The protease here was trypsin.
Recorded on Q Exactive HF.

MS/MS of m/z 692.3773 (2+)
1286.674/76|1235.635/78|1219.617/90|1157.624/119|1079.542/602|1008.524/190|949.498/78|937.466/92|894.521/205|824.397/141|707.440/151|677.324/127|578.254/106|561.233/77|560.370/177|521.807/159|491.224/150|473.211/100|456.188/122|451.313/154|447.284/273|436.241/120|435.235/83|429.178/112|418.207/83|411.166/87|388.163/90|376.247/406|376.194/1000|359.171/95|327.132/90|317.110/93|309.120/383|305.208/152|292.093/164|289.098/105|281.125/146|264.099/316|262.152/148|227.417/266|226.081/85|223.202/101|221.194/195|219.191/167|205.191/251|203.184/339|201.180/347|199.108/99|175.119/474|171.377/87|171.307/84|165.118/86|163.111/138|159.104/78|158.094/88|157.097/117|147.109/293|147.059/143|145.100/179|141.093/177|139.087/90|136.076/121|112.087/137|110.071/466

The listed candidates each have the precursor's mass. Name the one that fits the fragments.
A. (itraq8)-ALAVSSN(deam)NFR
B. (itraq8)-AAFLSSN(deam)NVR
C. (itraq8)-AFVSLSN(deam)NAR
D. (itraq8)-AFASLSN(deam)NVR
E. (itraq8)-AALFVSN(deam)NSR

E.

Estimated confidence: 95%
Fragment annotation:
mz,ion
112.087,R-NH3 immonium
158.094,y1-NH3
175.119,y1
262.152,y2
317.110,internal SN(deam)N
359.171,y3-NH3
376.194,y3
376.247,b1
447.284,b2
473.211,y4-H2O
491.224,y4
560.370,b3
561.233,y5-NH3
578.254,y5
677.324,y6
707.440,b4
824.397,y7
937.466,y8
1008.524,y9